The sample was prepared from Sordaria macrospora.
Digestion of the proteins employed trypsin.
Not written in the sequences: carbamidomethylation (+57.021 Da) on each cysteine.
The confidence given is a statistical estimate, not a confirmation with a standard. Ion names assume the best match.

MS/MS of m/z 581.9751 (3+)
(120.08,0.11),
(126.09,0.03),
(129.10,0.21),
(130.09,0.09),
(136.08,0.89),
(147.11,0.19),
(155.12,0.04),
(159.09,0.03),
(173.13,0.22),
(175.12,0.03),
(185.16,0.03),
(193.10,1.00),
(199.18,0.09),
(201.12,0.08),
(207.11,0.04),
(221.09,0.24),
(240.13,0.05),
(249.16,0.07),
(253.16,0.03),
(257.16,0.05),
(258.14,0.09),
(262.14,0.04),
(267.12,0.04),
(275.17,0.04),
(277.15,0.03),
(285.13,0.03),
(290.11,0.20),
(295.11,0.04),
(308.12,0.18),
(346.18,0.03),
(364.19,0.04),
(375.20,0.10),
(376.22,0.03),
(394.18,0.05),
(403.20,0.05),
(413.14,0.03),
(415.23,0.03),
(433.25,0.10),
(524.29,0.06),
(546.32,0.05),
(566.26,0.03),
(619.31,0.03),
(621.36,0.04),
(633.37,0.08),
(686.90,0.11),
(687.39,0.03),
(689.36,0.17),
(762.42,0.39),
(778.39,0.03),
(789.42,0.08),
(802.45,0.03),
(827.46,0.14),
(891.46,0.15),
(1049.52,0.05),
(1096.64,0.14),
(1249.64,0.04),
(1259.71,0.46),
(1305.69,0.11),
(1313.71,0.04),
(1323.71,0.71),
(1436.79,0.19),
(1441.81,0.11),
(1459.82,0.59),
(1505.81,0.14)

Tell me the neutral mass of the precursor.
That works out to 1742.903 Da: (m/z − 1.00728) × 3.

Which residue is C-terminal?
Residue: lysine (K).

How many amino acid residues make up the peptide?
15 residues long.

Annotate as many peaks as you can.
mz,ion
147.11,y1 +K
275.17,y2 +Q
376.22,y3 +T
546.32,y5 +IG
891.46,y8 +PTM(ox)
524.29,y9++ +R
1323.71,y11 +YL
1436.79,y12 +L
762.42,y13++ +S
221.09,b2 +GY
308.12,b3 +S
129.10,y1-H2O
130.09,y1-NH3
257.16,y2-H2O
258.14,y2-NH3
415.23,y4-H2O
827.46,y8-CH4SO
1096.64,y10-CH4SO
1259.71,y11-CH4SO
1305.69,y11-H2O
1459.82,y13-CH4SO
1505.81,y13-H2O
290.11,b3-H2O
403.20,b4-H2O
566.26,b5-H2O
193.10,a2
173.13,internal SL-CO
201.12,internal SL
249.16,internal LY-CO
277.15,internal LY
346.18,internal YSL-H2O
364.19,internal YSL
136.08,Imm-Y

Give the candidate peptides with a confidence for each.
{"GYSLYLRPTM(ox)IGTQK": "confident"}

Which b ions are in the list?
b2 and b3.

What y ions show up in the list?
y1, y2, y3, y5, y8, y9, y11, y12 and y13.

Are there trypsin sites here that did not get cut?
No missed sites.